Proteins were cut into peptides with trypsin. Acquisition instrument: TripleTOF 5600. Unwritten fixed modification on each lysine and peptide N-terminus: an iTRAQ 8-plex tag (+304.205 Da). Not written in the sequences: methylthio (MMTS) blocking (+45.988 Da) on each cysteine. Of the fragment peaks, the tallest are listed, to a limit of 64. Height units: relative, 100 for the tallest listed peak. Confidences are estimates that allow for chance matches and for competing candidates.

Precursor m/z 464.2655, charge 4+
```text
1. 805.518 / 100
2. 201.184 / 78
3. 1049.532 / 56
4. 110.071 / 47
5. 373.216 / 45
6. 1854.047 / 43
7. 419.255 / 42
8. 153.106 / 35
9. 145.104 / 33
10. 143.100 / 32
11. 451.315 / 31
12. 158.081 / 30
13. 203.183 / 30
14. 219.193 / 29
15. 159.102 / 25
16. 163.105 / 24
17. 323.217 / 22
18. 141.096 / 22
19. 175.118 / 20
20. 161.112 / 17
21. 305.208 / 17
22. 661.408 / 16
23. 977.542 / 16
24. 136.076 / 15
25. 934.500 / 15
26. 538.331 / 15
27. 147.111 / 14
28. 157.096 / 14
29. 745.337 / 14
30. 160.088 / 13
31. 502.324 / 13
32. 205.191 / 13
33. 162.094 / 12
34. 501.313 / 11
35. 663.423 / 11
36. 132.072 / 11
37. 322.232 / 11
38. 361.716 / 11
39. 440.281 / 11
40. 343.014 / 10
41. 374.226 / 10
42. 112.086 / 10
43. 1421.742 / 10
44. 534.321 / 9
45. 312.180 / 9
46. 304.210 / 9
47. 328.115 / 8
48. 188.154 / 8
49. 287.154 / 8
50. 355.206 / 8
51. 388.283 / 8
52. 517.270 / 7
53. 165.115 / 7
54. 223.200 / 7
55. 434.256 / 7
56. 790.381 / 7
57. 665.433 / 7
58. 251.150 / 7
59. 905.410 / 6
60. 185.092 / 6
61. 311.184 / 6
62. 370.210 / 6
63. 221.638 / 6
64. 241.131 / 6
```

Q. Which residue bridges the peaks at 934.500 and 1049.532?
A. The separation is 115.032, consistent with aspartate (D) at residue mass 115.027.

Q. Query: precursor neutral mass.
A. That works out to 1853.033 Da: (m/z − 1.00728) × 4.

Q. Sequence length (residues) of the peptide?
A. 10 residues in total.

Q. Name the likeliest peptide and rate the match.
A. NFRPDDPTRK (0.99)

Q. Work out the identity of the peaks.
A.
m/z 805.518: y4+
m/z 1049.532: b6+
m/z 1854.047: prec+
m/z 419.255: b1+
m/z 451.315: y1+
m/z 934.500: b5+
m/z 538.331: a2+
m/z 361.716: b3++
m/z 112.086: imm R-NH3
m/z 304.210: y2++
m/z 328.115: PDD internal
m/z 355.206: PTR internal

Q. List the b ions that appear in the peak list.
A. b1, b3, b5 and b6.